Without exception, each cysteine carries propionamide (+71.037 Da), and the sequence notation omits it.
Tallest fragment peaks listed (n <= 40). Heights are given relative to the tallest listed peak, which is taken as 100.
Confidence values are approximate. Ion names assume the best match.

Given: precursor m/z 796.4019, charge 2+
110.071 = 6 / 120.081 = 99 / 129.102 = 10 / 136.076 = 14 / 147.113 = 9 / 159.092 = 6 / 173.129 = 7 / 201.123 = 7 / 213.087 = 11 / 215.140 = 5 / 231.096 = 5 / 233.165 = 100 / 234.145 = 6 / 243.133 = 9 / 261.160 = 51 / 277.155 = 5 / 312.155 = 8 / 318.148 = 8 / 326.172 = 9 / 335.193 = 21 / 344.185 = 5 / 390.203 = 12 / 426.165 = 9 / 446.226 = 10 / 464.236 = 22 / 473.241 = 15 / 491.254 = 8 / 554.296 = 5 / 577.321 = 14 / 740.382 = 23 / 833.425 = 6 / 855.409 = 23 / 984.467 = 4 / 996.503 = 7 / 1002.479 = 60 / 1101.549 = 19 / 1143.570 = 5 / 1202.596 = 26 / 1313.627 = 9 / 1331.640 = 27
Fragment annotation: [(120.08, "imm(F)"), (129.10, "y_1-H2O"), (136.08, "imm(Y)"), (147.11, "y_1"), (318.15, "b_3-H2O"), (833.43, "y_7"), (996.50, "y_8"), (1143.57, "y_9")]
Peptide: STFLFYLVETEDK
P(correct): 0.90
Modified residues: none
Monoisotopic mass: 1590.7817 Da
Mass error: +4.7 ppm
Share of listed intensity explained: 22%
Bond coverage: 4 of 12
Order not fixed by the main ion series: S1-L4, L7-D12

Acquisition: Sample origin: Homo sapiens. Conditions of this sample: material: anti-Flag immunoprecipitate from whole-cell lysate; extract: Flag affinity pull-down, SDS-PAGE gel bands. The enzyme used for digestion was trypsin. Fragmentation by HCD; spectra measured on Q Exactive HF.